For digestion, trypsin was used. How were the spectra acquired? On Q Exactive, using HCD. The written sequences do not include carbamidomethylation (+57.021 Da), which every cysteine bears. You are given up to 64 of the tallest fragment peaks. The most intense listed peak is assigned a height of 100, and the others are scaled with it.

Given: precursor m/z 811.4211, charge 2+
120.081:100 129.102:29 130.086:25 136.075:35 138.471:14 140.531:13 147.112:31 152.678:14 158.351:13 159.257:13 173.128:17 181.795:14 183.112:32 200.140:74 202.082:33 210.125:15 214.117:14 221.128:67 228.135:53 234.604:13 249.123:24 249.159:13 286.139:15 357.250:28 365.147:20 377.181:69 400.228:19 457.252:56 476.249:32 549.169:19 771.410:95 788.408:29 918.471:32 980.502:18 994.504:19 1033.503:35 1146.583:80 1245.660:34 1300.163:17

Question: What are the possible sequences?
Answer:
1. TFQVLDFGSGIGGPAR [very strong, 99%]

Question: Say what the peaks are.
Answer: [(120.081, "immonium F"), (771.410, "y9"), (1146.583, "y12"), (200.140, "int QV-CO"), (377.181, "b3"), (221.128, "a2"), (457.252, "y5"), (228.135, "int QV"), (1033.503, "y11"), (1245.660, "y13"), (202.082, "int GSG"), (476.249, "b4"), (918.471, "y10"), (249.123, "b2"), (400.228, "y4")]

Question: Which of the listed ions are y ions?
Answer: y4, y5, y9, y10, y11, y12 and y13.

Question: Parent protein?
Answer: Methyltransferase type 11 domain-containing protein (TRIADDRAFT_61143, B3SA59, Trichoplax adhaerens), residues 70 to 85.